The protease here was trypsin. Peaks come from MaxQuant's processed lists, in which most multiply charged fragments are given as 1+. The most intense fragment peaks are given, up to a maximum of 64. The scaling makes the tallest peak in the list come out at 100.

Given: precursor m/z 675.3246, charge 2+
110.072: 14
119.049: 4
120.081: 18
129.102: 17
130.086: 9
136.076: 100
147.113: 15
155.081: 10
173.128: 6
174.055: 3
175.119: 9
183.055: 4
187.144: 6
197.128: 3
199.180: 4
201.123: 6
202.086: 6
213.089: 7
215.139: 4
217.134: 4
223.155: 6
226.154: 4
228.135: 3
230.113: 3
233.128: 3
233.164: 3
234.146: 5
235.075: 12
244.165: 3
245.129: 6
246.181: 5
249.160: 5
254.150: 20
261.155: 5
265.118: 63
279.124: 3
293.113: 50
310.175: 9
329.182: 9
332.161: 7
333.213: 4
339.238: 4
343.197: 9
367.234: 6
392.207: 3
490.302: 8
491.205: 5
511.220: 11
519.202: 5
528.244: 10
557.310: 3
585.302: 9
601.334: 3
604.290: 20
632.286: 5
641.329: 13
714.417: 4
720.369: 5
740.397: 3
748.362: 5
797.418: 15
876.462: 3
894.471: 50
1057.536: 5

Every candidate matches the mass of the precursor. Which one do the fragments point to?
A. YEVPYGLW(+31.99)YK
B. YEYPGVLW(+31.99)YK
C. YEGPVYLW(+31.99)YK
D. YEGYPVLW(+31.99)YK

B = YEYPGVLW(+31.99)YK.

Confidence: strong
Explained peaks: 129.102 (y(1)-H2O), 130.086 (y(1)-NH3), 136.076 (immonium Y), 147.113 (y(1)), 155.081 (int PG), 254.150 (int PGV), 265.118 (a(2)), 293.113 (b(2)), 310.175 (y(2)), 332.161 (int LW(+31.99)), 367.234 (int PGVL), 511.220 (y(3)-NH3), 528.244 (y(3)), 585.302 (int PGVLW(+31.99)), 641.329 (y(4)), 740.397 (y(5)), 748.362 (int PGVLW(+31.99)Y), 797.418 (y(6)), 894.471 (y(7)), 1057.536 (y(8))